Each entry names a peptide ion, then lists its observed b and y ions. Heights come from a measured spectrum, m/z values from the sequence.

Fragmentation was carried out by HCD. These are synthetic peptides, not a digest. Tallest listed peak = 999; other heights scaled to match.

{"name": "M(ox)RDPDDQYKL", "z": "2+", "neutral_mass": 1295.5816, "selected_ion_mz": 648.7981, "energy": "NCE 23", "peak_list": [[260.197, 184, "y2"], [419.171, 285, "b3"], [423.260, 94, "y3"], [437.672, 85, "b7++"], [551.319, 141, "y4"], [583.251, 278, "b9++"], [631.250, 209, "b5"], [666.346, 132, "y5"], [746.277, 250, "b6"], [874.336, 408, "b7"], [878.425, 334, "y7"], [1037.399, 999, "b8"]]}

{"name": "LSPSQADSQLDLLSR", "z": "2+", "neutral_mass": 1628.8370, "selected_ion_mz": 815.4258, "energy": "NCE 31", "peak_list": [[175.119, 58, "y1"], [201.123, 57, "b2"], [262.151, 170, "y2"], [298.176, 5, "b3"], [375.235, 131, "y3"], [385.208, 14, "b4"], [488.319, 233, "y4"], [513.267, 19, "b5"], [523.777, 3, "y9++"], [584.304, 18, "b6"], [603.346, 203, "y5"], [623.325, 46, "y11++"], [666.841, 31, "y12++"], [699.331, 6, "b7"], [715.368, 999, "y13++"], [716.430, 203, "y6"], [758.884, 92, "y14++"], [844.489, 115, "y7"], [931.521, 360, "y8"], [1027.505, 5, "b10"], [1046.548, 443, "y9"], [1117.585, 507, "y10"], [1142.532, 8, "b11"], [1245.643, 140, "y11"], [1255.616, 7, "b12"], [1332.675, 195, "y12"], [1429.728, 90, "y13"], [1516.760, 6, "y14"]]}

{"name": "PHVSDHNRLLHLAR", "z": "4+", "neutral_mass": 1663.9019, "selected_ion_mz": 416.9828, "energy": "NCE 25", "peak_list": [[175.119, 67, "y1"], [180.124, 14, "y3++"], [235.119, 417, "b2"], [246.156, 116, "y2"], [248.653, 97, "y4++"], [305.195, 4, "y5++"], [315.155, 6, "b8+++"], [331.542, 6, "y8+++"], [334.187, 37, "b3"], [337.156, 17, "b6++"], [352.849, 22, "b9+++"], [359.240, 289, "y3"], [377.228, 607, "y9+++"], [390.544, 52, "b10+++"], [415.571, 37, "y10+++"], [421.219, 17, "b4"], [436.230, 75, "b11+++"], [439.788, 25, "y7++"], [444.581, 267, "y11+++"], [472.228, 29, "b8++"], [473.925, 11, "b12+++"], [477.604, 884, "y12+++"], [496.299, 102, "y4"], [496.809, 158, "y8++"], [497.604, 4, "b13+++"], [523.290, 999, "y13+++"], [528.770, 62, "b9++"], [536.246, 122, "b5"], [565.339, 153, "y9++"], [585.312, 148, "b10++"], [609.383, 16, "y5"], [622.852, 78, "y10++"], [653.842, 53, "b11++"], [666.368, 357, "y11++"], [715.902, 92, "y12++"], [722.467, 9, "y6"], [1169.617, 4, "b10"]]}

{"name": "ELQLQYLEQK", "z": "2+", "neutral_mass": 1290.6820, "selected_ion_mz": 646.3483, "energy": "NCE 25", "peak_list": [[147.113, 284, "y1"], [243.134, 358, "b2"], [275.171, 442, "y2"], [340.684, 1, "y5++"], [371.193, 740, "b3"], [404.214, 694, "y3"], [404.714, 43, "y6++"], [461.256, 67, "y7++"], [484.277, 147, "b4"], [517.298, 596, "y4"], [525.285, 350, "y8++"], [581.827, 68, "y9++"], [612.335, 70, "b5"], [680.361, 999, "y5"], [775.398, 87, "b6"], [808.420, 723, "y6"], [888.483, 43, "b7"], [921.504, 806, "y7"], [1017.525, 22, "b8"], [1049.563, 343, "y8"], [1145.584, 13, "b9"], [1162.647, 5, "y9"]]}